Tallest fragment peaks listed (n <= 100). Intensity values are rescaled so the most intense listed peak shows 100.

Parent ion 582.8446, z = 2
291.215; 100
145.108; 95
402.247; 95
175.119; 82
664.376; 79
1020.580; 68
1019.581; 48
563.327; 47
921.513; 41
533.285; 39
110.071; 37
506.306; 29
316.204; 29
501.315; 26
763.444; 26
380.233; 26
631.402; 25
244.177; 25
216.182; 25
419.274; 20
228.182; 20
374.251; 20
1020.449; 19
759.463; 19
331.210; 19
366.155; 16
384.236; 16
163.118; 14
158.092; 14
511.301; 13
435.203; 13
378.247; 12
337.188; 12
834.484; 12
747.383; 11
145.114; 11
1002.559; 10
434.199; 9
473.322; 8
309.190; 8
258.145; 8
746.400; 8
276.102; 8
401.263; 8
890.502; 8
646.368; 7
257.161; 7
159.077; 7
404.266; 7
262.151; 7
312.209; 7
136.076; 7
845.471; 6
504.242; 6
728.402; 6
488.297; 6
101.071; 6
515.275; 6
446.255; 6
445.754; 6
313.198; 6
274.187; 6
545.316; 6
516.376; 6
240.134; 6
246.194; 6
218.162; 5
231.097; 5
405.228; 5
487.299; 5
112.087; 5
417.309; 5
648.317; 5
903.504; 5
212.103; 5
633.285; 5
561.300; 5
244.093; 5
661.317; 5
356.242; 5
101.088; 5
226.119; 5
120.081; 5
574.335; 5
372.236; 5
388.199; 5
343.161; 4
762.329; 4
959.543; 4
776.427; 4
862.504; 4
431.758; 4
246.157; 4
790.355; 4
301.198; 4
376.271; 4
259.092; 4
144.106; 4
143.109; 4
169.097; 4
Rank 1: (+144.10)-VSAVTGSQK(+144.10)
Confidence: 99%
Other candidates: none
Precursor error: -0.6 ppm
Bonds covered: 8 of 8
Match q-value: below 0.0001
Source protein: Fibronectin type 3 and ankyrin repeat domains 1 protein (Fank1, Q9DAM9)
Measured neutral mass: 1163.675 Da
Residues whose order the peaks leave open: none
Ions assigned: 291.215 = y1, 145.108 = intact tag, 402.247 = b3, 664.376 = y5, 563.327 = y4, 921.513 = y8, 506.306 = y3, 501.315 = b4, 763.444 = y6, 244.177 = b1, 216.182 = a1, 419.274 = y2, 374.251 = a3, 331.210 = b2, 384.236 = b3-18, 834.484 = y7, 473.322 = a4, 258.145 = int(SAV), 401.263 = y2-18, 646.368 = y5-18, 728.402 = b7-18, 488.297 = y3-18, 101.071 = Imm-Q, 313.198 = b2-18, 274.187 = y1-17, 545.316 = y4-18, 240.134 = int(SAV-18), 903.504 = y8-18, 574.335 = precursor-17^2

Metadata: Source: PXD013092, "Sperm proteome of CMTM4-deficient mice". This sample is of Mus musculus origin. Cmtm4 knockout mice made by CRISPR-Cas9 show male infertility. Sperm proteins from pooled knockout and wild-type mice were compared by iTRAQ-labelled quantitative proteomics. Sample conditions: material: sperm; itraq mix: Cmtm4 knockout and wild type. Protease used: trypsin. Spectrometer: Q Exactive.